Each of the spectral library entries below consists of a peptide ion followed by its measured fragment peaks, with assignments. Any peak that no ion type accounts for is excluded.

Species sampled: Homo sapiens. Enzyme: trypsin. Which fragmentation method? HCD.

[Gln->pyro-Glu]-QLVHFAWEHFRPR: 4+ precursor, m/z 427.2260
(110.072, 71) "H immonium"
(120.081, 78) "F immonium"
(159.092, 47) "W immonium"
(175.120, 11) "y_1"
(197.129, 34) "a_2"
(209.140, 9) "internal VH-CO"
(237.135, 23) "internal VH"
(257.141, 13) "internal HF-CO"
(272.173, 22) "y_2"
(285.135, 14) "internal HF"
(348.192, 16) "y_5-NH3(2+)"
(356.705, 67) "y_5(2+)"
(412.220, 19) "y_6-H2O(2+)"
(421.226, 60) "y_6(2+)"
(433.258, 15) "a_4"
(461.253, 48) "b_4"
(461.568, 54) "y_10(3+)"
(505.754, 13) "y_7-NH3(2+)"
(514.267, 100) "y_7(2+)"
(541.275, 10) "y_8-NH3(2+)"
(549.785, 94) "y_8(2+)"
(558.317, 20) "y_4-NH3"
(575.343, 11) "y_4"
(580.327, 12) "a_5"
(608.322, 30) "b_5"
(614.808, 11) "y_9-NH3(2+)"
(623.320, 97) "y_9(2+)"
(679.359, 20) "b_6"
(695.376, 11) "y_5-NH3"
P(correct): 99%